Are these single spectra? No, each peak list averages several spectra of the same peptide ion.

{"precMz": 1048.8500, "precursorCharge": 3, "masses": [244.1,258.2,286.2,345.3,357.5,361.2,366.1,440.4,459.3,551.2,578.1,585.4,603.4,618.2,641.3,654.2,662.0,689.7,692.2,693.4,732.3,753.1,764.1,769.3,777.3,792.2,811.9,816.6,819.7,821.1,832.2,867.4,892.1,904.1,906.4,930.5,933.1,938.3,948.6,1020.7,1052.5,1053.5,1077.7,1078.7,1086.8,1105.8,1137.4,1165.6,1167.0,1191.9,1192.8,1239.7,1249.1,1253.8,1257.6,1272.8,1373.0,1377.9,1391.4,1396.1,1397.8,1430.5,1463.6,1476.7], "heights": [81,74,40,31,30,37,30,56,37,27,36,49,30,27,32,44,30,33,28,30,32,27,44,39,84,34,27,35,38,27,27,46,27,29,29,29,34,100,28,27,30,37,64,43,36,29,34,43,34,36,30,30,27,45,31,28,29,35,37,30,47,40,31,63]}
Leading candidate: WVDPSFDQSKYDSIVWNPITYYPVPK
Chance of being right: 90%
Could also be: none found
Calculated mass: 3143.5280 Da; Explained intensity: 31%; Bonds covered: 11 of 25; Source protein: Uncharacterized lipoprotein YdcL (ydcL, P64451); Residues: 55-80; Organism: Escherichia coli; Order not fixed by the main ion series: W1-V2, P4-F6, D7-I14, P18-I19, T20-Y21, P23-V24, P25-K26
Labelled peaks: y2 244.1; a2 258.2; b2 286.2; y4 440.4; b5 or y5-H2O 585.4; y5 603.4; b6 732.3; y7 867.4; y9 1077.7; y9 isotope 1078.7; y10 1191.9; y10 isotope 1192.8; y23(2+) 1373.0; y11 1377.9; y24(2+) 1430.5; y12 1476.7

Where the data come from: The specimen is from Escherichia coli. Fragmented using HCD. Fragments were measured at unit resolution, so match them within 0.5 m/z.